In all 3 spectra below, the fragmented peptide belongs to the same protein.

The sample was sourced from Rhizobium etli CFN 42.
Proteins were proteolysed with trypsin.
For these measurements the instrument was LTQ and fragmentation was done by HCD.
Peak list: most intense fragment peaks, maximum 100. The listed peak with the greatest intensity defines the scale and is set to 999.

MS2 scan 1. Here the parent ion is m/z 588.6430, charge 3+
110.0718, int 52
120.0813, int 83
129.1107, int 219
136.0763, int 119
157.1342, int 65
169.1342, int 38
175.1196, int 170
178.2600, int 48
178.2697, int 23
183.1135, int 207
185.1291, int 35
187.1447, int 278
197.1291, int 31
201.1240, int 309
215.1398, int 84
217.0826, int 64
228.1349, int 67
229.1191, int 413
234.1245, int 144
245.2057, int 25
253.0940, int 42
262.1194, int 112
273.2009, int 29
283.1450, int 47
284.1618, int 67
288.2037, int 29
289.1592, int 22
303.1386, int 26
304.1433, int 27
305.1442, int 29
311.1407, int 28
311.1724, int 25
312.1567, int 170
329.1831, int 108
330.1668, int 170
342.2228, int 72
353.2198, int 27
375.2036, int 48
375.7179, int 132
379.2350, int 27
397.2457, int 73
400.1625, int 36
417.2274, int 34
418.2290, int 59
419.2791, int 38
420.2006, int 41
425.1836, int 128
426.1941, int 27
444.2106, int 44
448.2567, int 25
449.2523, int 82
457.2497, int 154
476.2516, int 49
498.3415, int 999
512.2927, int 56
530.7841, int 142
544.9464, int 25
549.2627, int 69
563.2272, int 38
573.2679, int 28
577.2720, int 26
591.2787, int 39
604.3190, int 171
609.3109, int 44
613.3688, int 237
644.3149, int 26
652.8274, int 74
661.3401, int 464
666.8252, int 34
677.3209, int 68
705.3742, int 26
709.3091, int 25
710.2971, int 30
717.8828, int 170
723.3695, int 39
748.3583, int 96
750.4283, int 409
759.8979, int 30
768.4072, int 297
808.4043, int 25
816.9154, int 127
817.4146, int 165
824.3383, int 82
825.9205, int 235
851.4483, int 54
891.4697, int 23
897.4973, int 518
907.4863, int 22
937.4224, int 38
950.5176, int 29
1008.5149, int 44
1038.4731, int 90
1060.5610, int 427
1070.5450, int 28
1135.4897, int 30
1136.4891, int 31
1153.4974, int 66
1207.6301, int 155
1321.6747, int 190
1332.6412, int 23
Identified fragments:
y1: 175.1196
y2: 288.2037
y4: 498.3415
y5: 613.3688
y6: 750.4283
y6++: 375.7179
y7: 897.4973
y7++: 449.2523
y8: 1060.5610
y8++: 530.7841
y9: 1207.6301
y9++: 604.3190
y10: 1321.6747
y10++: 661.3401
y11++: 717.8828
y12++: 768.4072
y13++: 825.9205
b2: 229.1191
b3: 330.1668
y10-NH3++: 652.8274
y12-NH3++: 759.8979
y13-H2O++: 816.9154
y13-NH3++: 817.4146
b3-H2O: 312.1567
a2: 201.1240
TI-CO internal: 187.1447
TI-H2O internal: 197.1291
TI internal: 215.1398
DT internal: 217.0826
IN internal: 228.1349
NF-CO internal: 234.1245
HD internal: 253.0940
NF internal: 262.1194
FY-CO internal: 283.1450
FY internal: 311.1407
TIN-H2O internal: 311.1724
TIN internal: 329.1831
INF internal: 375.2036
FHD internal: 400.1625
NFY internal: 425.1836
DTIN internal: 444.2106
TINF internal: 476.2516
YFHD internal: 563.2272
H immonium: 110.0718
F immonium: 120.0813
Y immonium: 136.0763
Best hit: LDTINFYFHDPLLR
Estimated probability: 0.99
Not ruled out: n/a

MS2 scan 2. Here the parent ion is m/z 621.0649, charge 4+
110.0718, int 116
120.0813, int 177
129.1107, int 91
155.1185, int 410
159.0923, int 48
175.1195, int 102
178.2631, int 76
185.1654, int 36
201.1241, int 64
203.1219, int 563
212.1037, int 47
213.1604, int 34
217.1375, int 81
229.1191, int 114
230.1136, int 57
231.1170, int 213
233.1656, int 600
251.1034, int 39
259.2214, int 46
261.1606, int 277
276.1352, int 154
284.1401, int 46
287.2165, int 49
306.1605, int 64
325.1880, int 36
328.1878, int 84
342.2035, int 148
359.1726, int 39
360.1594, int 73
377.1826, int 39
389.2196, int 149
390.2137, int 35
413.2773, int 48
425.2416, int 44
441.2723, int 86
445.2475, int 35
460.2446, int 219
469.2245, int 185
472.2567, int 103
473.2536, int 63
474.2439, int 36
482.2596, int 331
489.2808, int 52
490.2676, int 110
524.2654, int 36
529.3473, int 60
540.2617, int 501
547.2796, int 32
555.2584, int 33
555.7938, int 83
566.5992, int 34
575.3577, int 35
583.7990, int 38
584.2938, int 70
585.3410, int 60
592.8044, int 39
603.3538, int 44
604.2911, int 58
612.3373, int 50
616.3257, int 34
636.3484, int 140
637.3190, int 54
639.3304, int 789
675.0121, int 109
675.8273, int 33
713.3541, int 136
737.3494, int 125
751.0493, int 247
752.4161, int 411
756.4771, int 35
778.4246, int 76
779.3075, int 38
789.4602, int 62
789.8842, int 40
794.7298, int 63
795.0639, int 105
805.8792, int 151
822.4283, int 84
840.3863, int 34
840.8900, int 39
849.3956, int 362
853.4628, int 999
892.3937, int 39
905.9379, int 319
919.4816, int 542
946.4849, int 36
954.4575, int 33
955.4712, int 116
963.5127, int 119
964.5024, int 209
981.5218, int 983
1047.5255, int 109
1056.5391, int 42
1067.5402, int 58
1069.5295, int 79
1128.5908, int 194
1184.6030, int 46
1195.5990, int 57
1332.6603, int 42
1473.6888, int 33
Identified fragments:
y1: 175.1195
y3: 390.2137
y4: 489.2808
y5: 636.3484
y6: 822.4283
y7: 919.4816
y7++: 460.2446
y8: 1056.5391
y9: 1184.6030
y9++: 592.8044
y12: 1473.6888
y12++: 737.3494
y13++: 805.8792
y14++: 849.3956
y14+++: 566.5992
y15++: 905.9379
y15+++: 604.2911
y16++: 955.4712
y16+++: 637.3190
y17+++: 675.0121
y18++: 1069.5295
y19+++: 751.0493
y20+++: 794.7298
b2: 231.1170
b13++: 713.3541
y4-NH3: 472.2567
y9-H2O++: 583.7990
y9-NH3++: 584.2938
y14-H2O++: 840.3863
y14-NH3++: 840.8900
a2: 203.1219
DLV internal: 328.1878
IDL internal: 342.2035
MID internal: 360.1594
LVIS internal: 413.2773
IDLV internal: 441.2723
H immonium: 110.0718
F immonium: 120.0813
W immonium: 159.0923
y20+++ iso1: 795.0639
Best hit: VMIDLVISHSSDQHPWFVQSR
Estimated probability: 0.99
Not ruled out: n/a
Looks chimeric with: IFQTLVAYMR, 2+, precursor 621.34. Ions: b2 261.1606, y2 306.1605, b3 389.2196, y3 469.2245, b4 490.2676, y4 540.2617, b5 603.3538, y5 639.3304, y6 752.4161, y7 853.4628, y8 981.5218, y9 1128.5908

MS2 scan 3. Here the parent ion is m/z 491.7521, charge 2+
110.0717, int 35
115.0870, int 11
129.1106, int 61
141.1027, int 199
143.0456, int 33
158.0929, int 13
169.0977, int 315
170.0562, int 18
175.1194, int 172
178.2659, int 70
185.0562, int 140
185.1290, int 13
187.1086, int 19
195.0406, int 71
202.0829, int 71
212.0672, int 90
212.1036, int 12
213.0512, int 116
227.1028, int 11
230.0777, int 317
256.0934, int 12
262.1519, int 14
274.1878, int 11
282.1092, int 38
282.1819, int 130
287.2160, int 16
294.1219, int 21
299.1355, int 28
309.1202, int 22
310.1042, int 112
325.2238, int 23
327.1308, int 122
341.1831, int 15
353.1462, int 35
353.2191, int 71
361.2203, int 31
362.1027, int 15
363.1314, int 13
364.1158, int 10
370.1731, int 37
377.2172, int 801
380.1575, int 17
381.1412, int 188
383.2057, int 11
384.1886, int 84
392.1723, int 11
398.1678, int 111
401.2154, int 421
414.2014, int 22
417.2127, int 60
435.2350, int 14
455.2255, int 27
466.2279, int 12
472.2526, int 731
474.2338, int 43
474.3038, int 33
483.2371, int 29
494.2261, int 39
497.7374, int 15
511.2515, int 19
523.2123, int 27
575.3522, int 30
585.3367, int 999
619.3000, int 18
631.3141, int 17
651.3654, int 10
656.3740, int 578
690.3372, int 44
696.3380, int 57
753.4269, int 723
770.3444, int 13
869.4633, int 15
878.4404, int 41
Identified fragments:
y1: 175.1194
y3: 401.2154
y4: 472.2526
y5: 585.3367
y6: 656.3740
y7: 753.4269
y7++: 377.2172
b2: 230.0777
b3: 327.1308
b4: 398.1678
b5: 511.2515
y1-NH3: 158.0929
y3-H2O: 383.2057
y3-NH3: 384.1886
y4-NH3: 455.2255
b2-H2O: 212.0672
b2-NH3: 213.0512
b3-H2O: 309.1202
b3-NH3: 310.1042
b4-H2O: 380.1575
b4-NH3: 381.1412
b5-NH3: 494.2261
a2: 202.0829
a3: 299.1355
a4: 370.1731
precursor-NH3++: 483.2371
PA-CO internal: 141.1027
PA internal: 169.0977
AL internal: 185.1290
NP internal: 212.1036
PE internal: 227.1028
PAL internal: 282.1819
PALA internal: 353.2191
Best hit: DNPALAPER
Estimated probability: 0.99
Not ruled out: n/a

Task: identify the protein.
Alpha-glucosidase protein (aglA, Q2KCC1).

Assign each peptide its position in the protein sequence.
VMIDLVISHSSDQHPWFVQSR (105-125), LDTINFYFHDPLLR (209-222), DNPALAPER (223-231).

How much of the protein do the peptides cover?
Residue count: 44 covered of 550 total (8%).